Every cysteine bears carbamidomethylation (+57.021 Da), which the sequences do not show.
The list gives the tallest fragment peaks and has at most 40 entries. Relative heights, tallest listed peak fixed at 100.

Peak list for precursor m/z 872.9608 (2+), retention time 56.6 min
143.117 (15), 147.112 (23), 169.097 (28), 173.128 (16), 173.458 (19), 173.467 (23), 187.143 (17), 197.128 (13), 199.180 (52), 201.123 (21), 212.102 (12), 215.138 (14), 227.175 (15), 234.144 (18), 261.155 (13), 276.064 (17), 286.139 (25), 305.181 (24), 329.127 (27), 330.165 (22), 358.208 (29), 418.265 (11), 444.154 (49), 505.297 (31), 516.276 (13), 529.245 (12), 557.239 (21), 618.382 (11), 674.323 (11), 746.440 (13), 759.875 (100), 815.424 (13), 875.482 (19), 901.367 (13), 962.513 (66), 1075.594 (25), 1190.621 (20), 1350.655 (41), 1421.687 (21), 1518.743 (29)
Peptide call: LIPACDISEQISLASK
Certainty: likely, 75%
Also possible: LIPACDLSEQISLASK [long shot, 25%]
I/L variants: identical fragment masses.
Explained peaks (first sequence): 147.112 = y1; 169.097 = internal PA; 173.128 = internal IS-CO; 199.180 = a2; 201.123 = internal IS; 227.175 = b2; 234.144 = y2; 276.064 = internal CD; 305.181 = y3; 329.127 = internal PAC; 330.165 = internal ISE; 418.265 = y4; 444.154 = internal PACD; 505.297 = y5; 557.239 = internal PACDI; 618.382 = y6; 746.440 = y7; 759.875 = y14++; 875.482 = y8; 962.513 = y9; 1075.594 = y10; 1190.621 = y11; 1350.655 = y12; 1421.687 = y13; 1518.743 = y14

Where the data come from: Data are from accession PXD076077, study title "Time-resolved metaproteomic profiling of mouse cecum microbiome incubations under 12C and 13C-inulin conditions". Digestion: trypsin. Instrument and fragmentation method: Orbitrap Fusion, HCD.